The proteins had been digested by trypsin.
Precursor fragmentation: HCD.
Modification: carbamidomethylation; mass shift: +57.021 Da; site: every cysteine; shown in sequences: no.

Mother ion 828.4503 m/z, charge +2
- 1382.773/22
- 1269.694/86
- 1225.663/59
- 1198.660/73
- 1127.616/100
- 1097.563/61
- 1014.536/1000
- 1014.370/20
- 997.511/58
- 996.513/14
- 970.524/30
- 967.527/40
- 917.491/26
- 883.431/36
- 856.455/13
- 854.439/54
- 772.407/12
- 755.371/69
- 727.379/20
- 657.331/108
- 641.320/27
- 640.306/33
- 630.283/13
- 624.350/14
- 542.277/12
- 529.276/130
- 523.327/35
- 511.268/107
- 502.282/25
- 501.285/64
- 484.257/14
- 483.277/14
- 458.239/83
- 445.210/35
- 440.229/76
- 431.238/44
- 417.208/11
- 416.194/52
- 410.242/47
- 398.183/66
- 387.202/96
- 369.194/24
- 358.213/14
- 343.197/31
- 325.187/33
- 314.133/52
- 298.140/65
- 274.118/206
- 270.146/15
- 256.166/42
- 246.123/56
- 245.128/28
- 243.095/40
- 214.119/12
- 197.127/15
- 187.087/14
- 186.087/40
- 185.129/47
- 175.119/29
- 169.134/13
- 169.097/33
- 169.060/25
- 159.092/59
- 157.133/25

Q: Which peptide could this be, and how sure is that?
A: SWIAAIPFLPEQQR 0.99

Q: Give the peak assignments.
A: 157.133 = internal IA-CO, 159.092 = immonium W, 175.119 = y1, 185.129 = internal IA, 245.128 = internal PF, 246.123 = a2, 256.166 = internal IAA, 274.118 = b2, 358.213 = internal IPF, 369.194 = b3-H2O, 387.202 = b3, 431.238 = y3, 440.229 = b4-H2O, 458.239 = b4, 501.285 = a5, 511.268 = b5-H2O, 529.276 = b5, 624.350 = b6-H2O, 640.306 = y5-NH3, 657.331 = y5, 917.491 = y7, 997.511 = y8-NH3, 1014.536 = y8, 1127.616 = y9, 1198.660 = y10, 1225.663 = b11, 1269.694 = y11, 1382.773 = y12

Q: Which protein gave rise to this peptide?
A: ABC-type transport system, permease component (Bd0342, Q6MQW1, Bdellovibrio bacteriovorus), residues 675 to 688.

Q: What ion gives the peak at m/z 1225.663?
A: The signal at m/z 1225.663 is annotated b11: the first 11 residues (SWIAAIPFLPE), charge 1+.

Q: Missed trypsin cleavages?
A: No missed cleavages.